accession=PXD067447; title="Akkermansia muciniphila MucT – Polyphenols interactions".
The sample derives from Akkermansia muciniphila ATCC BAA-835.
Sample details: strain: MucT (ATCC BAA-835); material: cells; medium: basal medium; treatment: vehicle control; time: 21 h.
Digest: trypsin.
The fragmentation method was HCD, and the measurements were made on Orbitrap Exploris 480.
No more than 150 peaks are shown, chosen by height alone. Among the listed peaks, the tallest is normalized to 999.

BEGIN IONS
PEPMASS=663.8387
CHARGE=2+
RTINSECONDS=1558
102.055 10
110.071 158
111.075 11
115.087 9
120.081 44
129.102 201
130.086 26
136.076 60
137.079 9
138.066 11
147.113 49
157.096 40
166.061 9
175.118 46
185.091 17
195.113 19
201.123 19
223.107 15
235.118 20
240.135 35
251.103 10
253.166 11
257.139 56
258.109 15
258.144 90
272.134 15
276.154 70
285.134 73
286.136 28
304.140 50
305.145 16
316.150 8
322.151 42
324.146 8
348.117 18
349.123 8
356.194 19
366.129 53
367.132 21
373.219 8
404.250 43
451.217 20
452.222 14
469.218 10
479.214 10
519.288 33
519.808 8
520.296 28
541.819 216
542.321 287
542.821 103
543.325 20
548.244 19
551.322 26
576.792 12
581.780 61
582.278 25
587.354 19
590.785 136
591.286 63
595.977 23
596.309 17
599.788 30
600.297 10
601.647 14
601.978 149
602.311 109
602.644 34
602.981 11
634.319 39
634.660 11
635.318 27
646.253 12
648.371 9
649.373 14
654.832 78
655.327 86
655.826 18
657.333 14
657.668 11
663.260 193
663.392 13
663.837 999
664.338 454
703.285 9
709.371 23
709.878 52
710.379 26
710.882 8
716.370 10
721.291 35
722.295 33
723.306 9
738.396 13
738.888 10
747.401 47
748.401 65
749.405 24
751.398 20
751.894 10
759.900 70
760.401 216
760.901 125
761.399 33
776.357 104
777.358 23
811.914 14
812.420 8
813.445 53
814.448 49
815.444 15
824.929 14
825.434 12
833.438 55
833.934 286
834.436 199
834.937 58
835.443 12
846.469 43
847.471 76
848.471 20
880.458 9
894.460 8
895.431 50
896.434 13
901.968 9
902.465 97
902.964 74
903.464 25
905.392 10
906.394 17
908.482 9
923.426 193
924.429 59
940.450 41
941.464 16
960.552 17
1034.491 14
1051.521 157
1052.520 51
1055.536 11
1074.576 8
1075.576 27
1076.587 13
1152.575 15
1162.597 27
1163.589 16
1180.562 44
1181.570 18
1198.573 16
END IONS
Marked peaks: 102.055 is Imm-E, 120.081 is Imm-F, 129.102 is y(1)-H2O, 130.086 is y(1)-NH3, 147.113 is y(1), 258.144 is y(2)-H2O, 272.134 is b(2), 276.154 is y(2), 404.250 is y(3), 548.244 is b(4), 551.322 is y(4), 581.780 is b(9)-H2O++, 582.278 is b(9)-H2O++ M+1, 590.785 is b(9)++, 591.286 is b(9)++ M+1, 646.253 is b(5)-NH3, 654.832 is prec-H2O++, 655.327 is prec-NH3++, 655.826 is prec-NH3++ M+1, 663.837 is prec++, 664.338 is prec++ M+1, 776.357 is b(6), 777.358 is b(6) M+1, 895.431 is a(7), 896.434 is a(7) M+1, 906.394 is b(7)-NH3, 923.426 is b(7), 924.429 is b(7) M+1, 1034.491 is b(8)-NH3, 1051.521 is b(8), 1052.520 is b(8) M+1, 1055.536 is y(8), 1152.575 is a(9), 1180.562 is b(9), 1181.570 is b(9) M+1
Putative IDs:
#1 RDFEDIFKEK (prob. 0.99)
Modifications: none | Formula: C60H91N15O19 | Cleavages seen: 6 of 9 | Protein: Nucleotidyl transferase domain-containing protein (Amuc_0031, B2UL89) | Protein positions: 43-52 | Precursor neutral mass: 1325.663 Da | Order taken from the database: R1-D2, F3-E4, D5-I6
Likely also present: YSDIVLDTGVSR (2+), giving 175.118 is y(1), 251.103 is b(2), 366.129 is b(3), 479.214 is b(4), 519.288 is y(5), 634.319 is y(6), 747.401 is y(7), 846.469 is y(8), 1074.576 is y(10)